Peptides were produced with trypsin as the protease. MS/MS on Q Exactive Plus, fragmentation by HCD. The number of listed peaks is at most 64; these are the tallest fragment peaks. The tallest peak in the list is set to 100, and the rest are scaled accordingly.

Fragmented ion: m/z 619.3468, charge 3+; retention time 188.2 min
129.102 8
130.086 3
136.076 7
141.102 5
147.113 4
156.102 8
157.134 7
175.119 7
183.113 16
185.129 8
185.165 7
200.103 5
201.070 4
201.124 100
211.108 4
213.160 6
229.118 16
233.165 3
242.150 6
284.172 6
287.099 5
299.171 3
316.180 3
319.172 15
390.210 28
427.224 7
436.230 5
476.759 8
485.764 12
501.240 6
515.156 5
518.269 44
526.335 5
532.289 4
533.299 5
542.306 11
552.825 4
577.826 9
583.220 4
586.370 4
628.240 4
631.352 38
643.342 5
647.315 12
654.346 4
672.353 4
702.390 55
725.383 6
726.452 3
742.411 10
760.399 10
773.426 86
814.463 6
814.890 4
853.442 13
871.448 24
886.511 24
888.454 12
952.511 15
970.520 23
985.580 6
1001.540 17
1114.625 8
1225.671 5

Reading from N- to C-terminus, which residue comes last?
R = arginine.

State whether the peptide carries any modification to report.
Negative.

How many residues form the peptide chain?
The peptide is 18 residues long.

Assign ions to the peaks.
[(175.119, "y1"), (319.172, "y3"), (390.210, "y4"), (518.269, "y5"), (631.352, "y6"), (316.180, "y6 2+"), (702.390, "y7"), (773.426, "y8"), (886.511, "y9"), (985.580, "y10"), (814.463, "y16 2+"), (229.118, "b2"), (672.353, "b6"), (871.448, "b8"), (436.230, "b8 2+"), (970.520, "b9"), (485.764, "b9 2+"), (542.306, "b10 2+"), (577.826, "b11 2+"), (1225.671, "b12"), (501.240, "y5-NH3"), (211.108, "b2-H2O"), (654.346, "b6-H2O"), (725.383, "b7-H2O"), (853.442, "b8-H2O"), (427.224, "b8-H2O 2+"), (952.511, "b9-H2O"), (476.759, "b9-H2O 2+"), (533.299, "b10-H2O 2+"), (201.124, "a2"), (157.134, "int LA-CO"), (185.129, "int LA"), (185.165, "int VL-CO"), (200.103, "int AQ"), (213.160, "int VL"), (242.150, "int LQ"), (299.171, "int VAQ")]

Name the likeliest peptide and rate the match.
1. EVSEKVAQVLAALQAGSR (firm, 99%)
Probable co-eluting peptide: DIDGNC(+125.05)LLQIDTFHK, charge 3, m/z 619.63; its peaks: y1 147.113, y2 284.172, y4 532.289, y5 647.315, y6 760.399, y7 888.454, y8 1001.540, y9 1114.625